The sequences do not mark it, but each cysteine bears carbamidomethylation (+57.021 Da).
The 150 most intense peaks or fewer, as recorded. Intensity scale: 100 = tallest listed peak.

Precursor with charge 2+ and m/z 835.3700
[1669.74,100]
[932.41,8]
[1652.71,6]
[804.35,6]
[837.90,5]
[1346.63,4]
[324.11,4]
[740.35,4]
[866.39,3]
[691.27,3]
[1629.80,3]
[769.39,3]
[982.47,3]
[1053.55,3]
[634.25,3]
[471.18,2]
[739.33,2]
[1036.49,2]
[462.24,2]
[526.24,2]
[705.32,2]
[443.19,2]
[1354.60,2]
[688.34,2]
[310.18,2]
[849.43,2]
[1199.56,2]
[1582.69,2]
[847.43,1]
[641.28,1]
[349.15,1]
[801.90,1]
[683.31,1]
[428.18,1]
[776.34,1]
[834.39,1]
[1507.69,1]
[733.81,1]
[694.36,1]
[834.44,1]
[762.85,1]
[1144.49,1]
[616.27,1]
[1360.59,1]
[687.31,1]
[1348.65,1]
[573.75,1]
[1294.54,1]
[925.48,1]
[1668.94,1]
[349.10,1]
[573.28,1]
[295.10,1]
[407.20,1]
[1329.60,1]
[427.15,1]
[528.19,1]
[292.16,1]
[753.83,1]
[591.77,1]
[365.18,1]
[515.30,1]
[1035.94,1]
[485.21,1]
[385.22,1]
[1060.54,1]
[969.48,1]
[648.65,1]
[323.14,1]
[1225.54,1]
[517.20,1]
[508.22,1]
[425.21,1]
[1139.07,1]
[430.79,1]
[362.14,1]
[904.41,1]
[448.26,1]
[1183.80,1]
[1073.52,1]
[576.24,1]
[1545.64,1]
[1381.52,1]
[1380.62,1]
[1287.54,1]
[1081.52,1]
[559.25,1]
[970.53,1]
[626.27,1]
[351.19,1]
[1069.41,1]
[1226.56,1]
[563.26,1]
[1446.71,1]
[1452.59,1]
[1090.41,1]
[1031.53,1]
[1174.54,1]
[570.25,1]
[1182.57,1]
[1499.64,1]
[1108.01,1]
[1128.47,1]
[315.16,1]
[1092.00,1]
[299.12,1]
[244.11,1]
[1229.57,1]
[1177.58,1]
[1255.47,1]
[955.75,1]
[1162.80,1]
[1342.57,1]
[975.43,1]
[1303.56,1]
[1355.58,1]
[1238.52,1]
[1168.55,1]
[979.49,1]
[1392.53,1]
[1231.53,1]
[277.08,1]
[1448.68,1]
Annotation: 310.18 y2 +YK, 526.24 y4 +SE, 641.28 y5 +D, 866.39 y7 +QP, 979.49 y8 +L, 1036.49 y9 +G, 1199.56 y10 +Y, 1346.63 y11 +F, 753.83 y12^2+ +C, 324.11 b2 +(+26.02)-HC, 471.18 b3 +F, 634.25 b4 +Y, 691.27 b5 +G, 804.35 b6 +L, 932.41 b7 +Q, 1144.49 b9 +PD, 1231.53 b10 +S, 616.27 b10^2+, 1360.59 b11 +E, 591.77 y10-NH3^2+, 1329.60 y11-NH3, 1342.57 b11-H2O, 443.19 a3, 904.41 a7, 1669.74 precursor, 428.18 int. QPDS, 462.24 int. YGLQ, 528.19 int. CFYG
Proposed peptides:
1. (+26.02)-HCFYGLQPDSEYK (confidence 0.85)
2. something else (confidence 0.15)
Calculated mass: 1668.7242 Da
Backbone bonds with an ion: 11 of 12
Taxon: Homo sapiens

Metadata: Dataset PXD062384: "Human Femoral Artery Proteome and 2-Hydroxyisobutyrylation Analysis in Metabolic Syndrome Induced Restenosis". Organism of origin: Homo sapiens. Proteins were digested with trypsin. Instrument of acquisition: timsTOF Pro. Fragment m/z values are singly charged equivalents where a charge could be assigned, and as recorded otherwise.